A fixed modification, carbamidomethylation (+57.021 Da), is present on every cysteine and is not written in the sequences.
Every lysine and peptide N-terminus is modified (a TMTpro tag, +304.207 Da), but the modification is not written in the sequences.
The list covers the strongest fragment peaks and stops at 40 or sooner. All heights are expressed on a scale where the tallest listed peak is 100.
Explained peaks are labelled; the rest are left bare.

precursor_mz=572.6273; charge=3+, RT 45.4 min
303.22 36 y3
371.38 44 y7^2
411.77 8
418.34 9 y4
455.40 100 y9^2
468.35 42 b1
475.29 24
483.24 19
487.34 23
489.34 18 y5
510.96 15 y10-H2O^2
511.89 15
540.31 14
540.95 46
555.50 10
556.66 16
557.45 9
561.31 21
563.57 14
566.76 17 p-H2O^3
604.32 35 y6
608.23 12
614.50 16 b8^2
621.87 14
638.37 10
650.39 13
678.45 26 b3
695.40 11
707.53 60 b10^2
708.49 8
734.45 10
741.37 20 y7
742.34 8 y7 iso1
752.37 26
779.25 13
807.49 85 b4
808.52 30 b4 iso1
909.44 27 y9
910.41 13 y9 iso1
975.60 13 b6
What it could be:
  YPLEPAHDADAGR [firm, 99%]
Elemental formula: C69[13C]7H115N19[15N]2O24
Theoretical neutral mass: 1714.8599 Da
Cleavages seen: 8 of 12
Protein: Protocadherin-16 (Dchs1, D4ACX8)
Precursor neutral mass: 1714.860 Da

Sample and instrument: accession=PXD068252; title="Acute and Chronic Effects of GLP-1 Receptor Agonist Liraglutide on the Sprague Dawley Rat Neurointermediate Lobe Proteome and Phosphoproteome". The sample was taken from Rattus norvegicus. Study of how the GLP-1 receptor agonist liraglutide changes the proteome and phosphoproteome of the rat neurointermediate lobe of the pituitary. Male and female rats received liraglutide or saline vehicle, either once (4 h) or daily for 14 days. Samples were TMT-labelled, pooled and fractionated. Digestion was done with trypsin. Instrument: Orbitrap Fusion Lumos; fragmentation: CID. Fragment m/z values are accurate only to about 0.5.